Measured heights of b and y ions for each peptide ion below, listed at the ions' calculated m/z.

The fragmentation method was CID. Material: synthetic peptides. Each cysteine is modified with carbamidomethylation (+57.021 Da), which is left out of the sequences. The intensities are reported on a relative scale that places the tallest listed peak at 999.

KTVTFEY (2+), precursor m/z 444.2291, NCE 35
182.081,480 y1
230.150,60 b2
311.124,80 y2
329.218,110 b3
353.692,60 b6^2+
430.266,130 b4
458.192,70 y3
559.240,130 y4
577.334,170 b5
658.308,30 y5
706.377,999 b6

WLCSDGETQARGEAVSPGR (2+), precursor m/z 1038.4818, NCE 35
329.193,30 y3
416.225,30 y4
460.201,10 b3
515.294,20 y5
564.299,10 y11^2+
586.331,100 y6
614.823,100 y12^2+
679.345,20 y13^2+
707.855,999 y14^2+
715.373,10 y7
765.369,20 y15^2+
772.395,100 y8
808.885,10 y16^2+
848.324,20 b7
888.900,30 y17^2+
922.915,10 b17^2+
928.496,20 y9
945.442,20 y18^2+
999.533,40 y10
1228.639,20 y12
1304.569,30 b11
1361.590,10 b12
1414.703,10 y14
1490.633,90 b13
1561.670,20 b14
1660.738,30 b15
1747.770,30 b16

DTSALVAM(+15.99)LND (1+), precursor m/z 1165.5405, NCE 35
361.172,20 y3
488.235,50 b5
508.207,90 y4
579.244,350 y5
587.304,140 b6
658.341,240 b7
678.313,160 y6
791.397,220 y7
805.376,519 b8
862.434,110 y8
918.460,999 b9
949.466,100 y9
1032.503,400 b10
1050.514,30 y10

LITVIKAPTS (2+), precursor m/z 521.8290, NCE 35
227.175,290 b2
304.150,87 y3
328.223,116 b3
358.221,14 y7^2+
375.187,72 y4
408.745,145 y8^2+
418.784,29 b8^2+
427.292,159 b4
465.287,145 y9^2+
469.308,145 b9^2+
503.282,420 y5
540.376,87 b5
616.366,550 y6
668.471,159 b6
715.435,275 y7
739.508,130 b7
816.483,999 y8
937.608,43 b9

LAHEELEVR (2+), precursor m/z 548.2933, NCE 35
175.119,30 y1
274.187,170 y2
322.187,70 b3
403.230,30 y3
451.230,80 b4
456.233,999 y7^2+
491.751,140 y8^2+
516.314,70 y4
580.273,30 b5
645.357,110 y5
693.357,20 b6
774.399,210 y6
822.399,140 b7
911.458,30 y7
921.468,20 b8

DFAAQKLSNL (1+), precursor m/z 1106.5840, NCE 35
334.140,80 b3
405.177,100 b4
533.235,160 b5
574.356,210 y5
661.330,110 b6
702.414,80 y6
773.452,120 y7
774.414,999 b7
844.489,140 y8
861.446,410 b8
975.489,539 b9
991.557,470 y9